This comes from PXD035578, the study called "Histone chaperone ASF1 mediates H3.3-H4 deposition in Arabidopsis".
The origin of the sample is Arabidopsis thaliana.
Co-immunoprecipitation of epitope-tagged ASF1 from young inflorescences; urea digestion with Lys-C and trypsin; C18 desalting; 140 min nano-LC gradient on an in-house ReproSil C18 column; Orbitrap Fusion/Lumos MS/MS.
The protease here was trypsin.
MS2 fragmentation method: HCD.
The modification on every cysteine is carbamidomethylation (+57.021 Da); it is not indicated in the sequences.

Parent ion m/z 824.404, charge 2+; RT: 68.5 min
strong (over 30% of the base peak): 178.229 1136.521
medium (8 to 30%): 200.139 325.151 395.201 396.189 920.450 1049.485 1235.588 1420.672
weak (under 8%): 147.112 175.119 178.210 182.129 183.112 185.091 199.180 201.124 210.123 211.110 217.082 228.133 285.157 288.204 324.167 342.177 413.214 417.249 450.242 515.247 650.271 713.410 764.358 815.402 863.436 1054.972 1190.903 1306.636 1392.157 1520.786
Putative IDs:
1. QVNAVSEGVMTDELR (0.99)
Mods: none
Molecular formula: C67H114N20O26S
Calculated mass: 1646.7934 Da
Intensity explained: 60%
Cleavage: one end was not made by the enzyme
Stretches of unproven order: Q1-V2, M10-D12
Assignments:
175.119	y1
200.139	a2
210.123	b2-H2O
211.110	b2-NH3
217.082	internal SE
228.133	b2
285.157	internal VNA
288.204	y2
324.167	b3-H2O
325.151	b3-NH3
342.177	b3
395.201	b4-H2O
396.189	b4-NH3
413.214	b4
417.249	y3
515.247	y4-NH3
764.358	y6
815.402	prec-H2O(2+)
863.436	y7
920.450	y8
1049.485	y9
1136.521	y10
1235.588	y11
1306.636	y12
1420.672	y13